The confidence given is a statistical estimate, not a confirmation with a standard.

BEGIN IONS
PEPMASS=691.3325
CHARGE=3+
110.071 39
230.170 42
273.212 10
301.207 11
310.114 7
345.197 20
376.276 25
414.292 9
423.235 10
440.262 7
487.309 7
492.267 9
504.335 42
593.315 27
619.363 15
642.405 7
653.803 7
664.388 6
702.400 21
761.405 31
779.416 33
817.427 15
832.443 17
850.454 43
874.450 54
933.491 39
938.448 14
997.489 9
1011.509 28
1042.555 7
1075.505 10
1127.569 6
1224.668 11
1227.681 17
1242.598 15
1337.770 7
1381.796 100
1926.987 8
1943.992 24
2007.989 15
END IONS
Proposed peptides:
1. [TMT6plex]-DFTVSAM[Oxidation]HGDM[Oxidation]DQK[TMT6plex] (very strong)
Modified residues: a TMT 6/10/11-plex tag on the N-terminus, oxidation on M7, oxidation on M11 and a TMT 6/10/11-plex tag on K14 | Chemical formula: C81[13C]8H140N20[15N]2O30S2 | Protein: RNA helicase (EIF4A1, A0A8C0NHT7) | Precursor neutral mass: 2070.976 Da
Labelled peaks: 110.071 immonium H | 230.170 intact tag | 310.114 internal HGD | 345.197 b1 | 376.276 y1 | 487.309 y2-NH3 | 492.267 b2 | 504.335 y2 | 593.315 b3 | 619.363 y3 | 653.803 b10(2+) | 702.400 y4-CH4SO | 761.405 b5-H2O | 779.416 b5 | 817.427 y5-CH4SO | 832.443 b6-H2O | 850.454 b6 | 874.450 y6-CH4SO | 933.491 b7-CH4SO | 938.448 y6 | 997.489 b7 | 1011.509 y7-CH4SO | 1075.505 y7 | 1127.569 b9-CH4SO | 1242.598 b10-CH4SO

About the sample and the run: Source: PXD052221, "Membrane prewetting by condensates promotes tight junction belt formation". This one is from Canis lupus familiaris. The sample: strain: MDCK-II. Digestion: trypsin. The mass spectrometer was Orbitrap Fusion Lumos.